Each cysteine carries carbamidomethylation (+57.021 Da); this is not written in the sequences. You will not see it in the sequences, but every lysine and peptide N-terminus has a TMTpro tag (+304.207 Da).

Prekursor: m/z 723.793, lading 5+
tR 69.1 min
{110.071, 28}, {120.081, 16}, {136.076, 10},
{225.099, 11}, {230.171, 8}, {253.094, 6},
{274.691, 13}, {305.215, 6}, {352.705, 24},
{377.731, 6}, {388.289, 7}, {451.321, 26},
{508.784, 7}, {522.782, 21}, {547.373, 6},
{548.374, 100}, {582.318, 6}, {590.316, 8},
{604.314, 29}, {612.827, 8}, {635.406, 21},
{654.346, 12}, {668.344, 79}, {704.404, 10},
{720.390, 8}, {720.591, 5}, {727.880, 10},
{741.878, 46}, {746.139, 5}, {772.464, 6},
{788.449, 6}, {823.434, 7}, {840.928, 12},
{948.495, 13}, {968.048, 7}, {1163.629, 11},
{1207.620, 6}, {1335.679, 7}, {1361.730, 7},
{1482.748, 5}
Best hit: ARGDGPWYQFPTPEKEFIDHSPK
Chance of being right: 99%
Other contenders: n/a
Cleavages seen: 11 of 22 | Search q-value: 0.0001 | Protein match: NADH dehydrogenase [ubiquinone] 1 beta subcomplex subunit 5, mitochondrial (Ndufb5, Q9CQH3) | Position in protein: 162-184 | Measured neutral mass: 3613.929 Da | Order not fixed by the main ion series: A1-D4, G5-W7, P11-T12, P13-E16, F17-D19
What each peak is: 548.374 y2, 668.344 b9++, 741.878 b10++, 604.314 b8++, 110.071 Imm-H, 451.321 y1, 352.705 b4++, 522.782 b7++, 635.406 y3, 120.081 Imm-F, 948.495 b19+++, 274.691 y2++, 840.928 b12++, 225.099 internal HS, 136.076 Imm-Y, 704.404 b4, 720.390 prec-NH3^5, 823.434 b16+++, 968.048 y11++, 1335.679 b9, 305.215 tag ion, 377.731 y4-H2O++, 788.449 internal PEKE, 772.464 y4, 1207.620 b8, 253.094 internal DH, 720.591 prec-NH3^5 iso1, 1482.748 b10

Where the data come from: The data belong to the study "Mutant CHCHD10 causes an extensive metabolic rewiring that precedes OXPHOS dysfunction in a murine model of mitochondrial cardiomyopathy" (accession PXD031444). Organism(s): Mus musculus. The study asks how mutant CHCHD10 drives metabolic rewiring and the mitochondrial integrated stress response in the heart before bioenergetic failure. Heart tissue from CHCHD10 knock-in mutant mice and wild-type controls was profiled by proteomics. The sample: material: heart. enzyme=trypsin. Instrument used: Orbitrap Fusion Lumos. Fragmentation used: HCD.